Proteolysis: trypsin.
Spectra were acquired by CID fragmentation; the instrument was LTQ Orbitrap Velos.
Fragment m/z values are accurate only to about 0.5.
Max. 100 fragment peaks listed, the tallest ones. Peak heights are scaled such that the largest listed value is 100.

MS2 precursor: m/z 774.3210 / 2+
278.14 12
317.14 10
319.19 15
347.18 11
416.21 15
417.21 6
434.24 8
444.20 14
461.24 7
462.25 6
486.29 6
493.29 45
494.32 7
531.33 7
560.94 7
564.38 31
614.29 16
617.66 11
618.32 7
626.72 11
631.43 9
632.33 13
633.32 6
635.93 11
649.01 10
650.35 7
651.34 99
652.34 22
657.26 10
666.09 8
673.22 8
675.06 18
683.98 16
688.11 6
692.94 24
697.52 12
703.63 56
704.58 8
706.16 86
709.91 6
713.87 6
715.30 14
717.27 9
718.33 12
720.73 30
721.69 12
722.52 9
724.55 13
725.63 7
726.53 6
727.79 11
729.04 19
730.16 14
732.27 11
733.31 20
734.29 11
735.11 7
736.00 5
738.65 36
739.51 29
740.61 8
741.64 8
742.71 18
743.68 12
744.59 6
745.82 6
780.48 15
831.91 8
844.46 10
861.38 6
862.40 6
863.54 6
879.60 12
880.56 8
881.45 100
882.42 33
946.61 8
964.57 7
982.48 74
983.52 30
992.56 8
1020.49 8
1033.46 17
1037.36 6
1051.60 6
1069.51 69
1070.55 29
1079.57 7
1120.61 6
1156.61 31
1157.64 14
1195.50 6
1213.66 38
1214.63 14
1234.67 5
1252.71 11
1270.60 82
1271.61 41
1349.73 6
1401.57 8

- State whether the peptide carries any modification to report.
  Yes. To be listed: carbamidomethylation on C12.

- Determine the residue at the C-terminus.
  Lysine, i.e. K.

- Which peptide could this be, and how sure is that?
  YNGGSTTTESAC[Carbamidomethyl]GDK
Confidence: 0.98

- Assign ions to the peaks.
  278.14 → b2
317.14 → b3-H2O
319.19 → y3
434.24 → y8²⁺
635.93 → y13²⁺
692.94 → y14²⁺
1069.51 → y10
1070.55 → y10 M+1
1156.61 → y11
1157.64 → y11 M+1
1195.50 → y12-H2O
1213.66 → y12
1214.63 → y12 M+1
1270.60 → y13
1271.61 → y13 M+1
1401.57 → b14

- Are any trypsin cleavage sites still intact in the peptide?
  No, none.

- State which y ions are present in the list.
  y3, y8, y10, y11, y12, y13 and y14.

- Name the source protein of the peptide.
  EP1-like glycoprotein 4 (At1g78860, Q9ZVA5), residues 376 to 390; it is shared, with other genes numbering 2.